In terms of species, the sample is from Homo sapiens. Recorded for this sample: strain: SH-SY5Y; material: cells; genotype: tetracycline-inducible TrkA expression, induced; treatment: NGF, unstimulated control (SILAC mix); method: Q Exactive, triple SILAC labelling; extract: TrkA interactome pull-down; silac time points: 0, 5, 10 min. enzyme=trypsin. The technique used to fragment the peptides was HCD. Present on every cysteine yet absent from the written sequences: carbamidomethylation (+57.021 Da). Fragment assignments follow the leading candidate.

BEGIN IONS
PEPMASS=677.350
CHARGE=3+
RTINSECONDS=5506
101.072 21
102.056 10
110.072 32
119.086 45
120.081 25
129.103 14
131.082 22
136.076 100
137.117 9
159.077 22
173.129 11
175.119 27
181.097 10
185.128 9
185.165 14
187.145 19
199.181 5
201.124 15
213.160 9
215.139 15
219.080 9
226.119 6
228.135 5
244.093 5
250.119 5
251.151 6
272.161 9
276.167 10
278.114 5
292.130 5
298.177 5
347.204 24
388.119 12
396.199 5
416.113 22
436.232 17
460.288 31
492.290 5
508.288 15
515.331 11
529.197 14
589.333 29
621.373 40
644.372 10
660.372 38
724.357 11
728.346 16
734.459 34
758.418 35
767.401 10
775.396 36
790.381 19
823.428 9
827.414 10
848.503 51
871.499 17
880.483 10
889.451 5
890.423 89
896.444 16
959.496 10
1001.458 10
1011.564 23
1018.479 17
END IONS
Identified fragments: y1 +R = 175.119, y2 +T = 276.167, y3 +A = 347.204, y4 +L = 460.288, y5 +E = 589.333, y6 +A = 660.372, y7 +D = 775.396, y8 +D = 890.423, y9 +Q = 1018.479, b2 +SA = 159.077, b3 +I = 272.161, b5 +VH = 508.288, b6 +L = 621.373, b7 +I = 734.459, b8 +N = 848.503, b9 +Y = 1011.564, y9-NH3 = 1001.458, a2 = 131.082, int(AI) = 185.128, int(IV-CO) = 185.165, int(IV) = 213.160, int(IN) = 228.135, int(QD) = 244.093, int(NY-CO) = 250.119, int(HL) = 251.151, int(NY) = 278.114, int(YQ) = 292.130, imm. Q = 101.072, imm. E = 102.056, imm. H = 110.072, imm. Y = 136.076
Sequence: SAIVHLINYQDDAELATR isolated at M+1 (fairly high)
Modified residues: none
Chemical formula: C88H141N25O30
Calculated monoisotopic mass: 2028.0276 Da
Intensity explained: 63%
Cleavages seen: 15 of 17
Neutral mass: 2029.028 Da (M+1 peak)